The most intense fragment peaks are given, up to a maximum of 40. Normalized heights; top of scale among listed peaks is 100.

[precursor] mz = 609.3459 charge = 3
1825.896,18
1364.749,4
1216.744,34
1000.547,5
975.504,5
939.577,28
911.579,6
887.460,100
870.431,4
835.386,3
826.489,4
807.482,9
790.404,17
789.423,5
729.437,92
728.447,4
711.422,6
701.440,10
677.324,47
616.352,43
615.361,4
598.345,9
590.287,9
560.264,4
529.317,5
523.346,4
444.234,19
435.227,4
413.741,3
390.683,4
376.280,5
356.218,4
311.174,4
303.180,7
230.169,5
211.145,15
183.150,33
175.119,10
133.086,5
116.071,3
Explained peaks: 175.119 y_1 | 183.150 internal-LP-CO | 211.145 internal-LP | 230.169 cleaved tag | 303.180 y_2 | 435.227 y_8-H2O²⁺ | 444.234 y_8²⁺ | 529.317 b_3 | 590.287 y_5 | 598.345 b_4-H2O | 616.352 b_4 | 677.324 y_6 | 701.440 a_5 | 711.422 b_5-H2O | 729.437 b_5 | 790.404 y_7 | 826.489 b_6 | 870.431 y_8-NH3 | 887.460 y_8 | 911.579 a_7 | 939.577 b_7 | 1000.547 y_9
Sequence: (tmt)-ELGSLPLPLSASEQR
Assignment confidence: 0.99
Elemental formula: C77[13C]4H137N20[15N]O26 | Calculated mass: 1825.0148 Da | Share of listed intensity explained: 80% | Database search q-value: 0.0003 | Observed mass: 1825.016 Da

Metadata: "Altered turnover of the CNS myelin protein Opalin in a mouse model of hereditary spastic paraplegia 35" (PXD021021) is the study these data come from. The material is from Mus musculus. The study asks how loss of fatty acid 2-hydroxylase (FA2H), the cause of spastic paraplegia 35, changes the protein make-up of central nervous system myelin. Brain myelin from wild-type and FA2H knockout mice aged 6, 13 and 17 months was compared by TMT-labelled quantitative proteomics. Sample details: material: brain myelin; mixed conditions: wild type and FA2H knockout at 6, 13 and 17 months. Enzyme: trypsin. Run on LTQ Orbitrap Velos. Where isotope peaks gave a fragment's charge, it was converted to its singly charged m/z.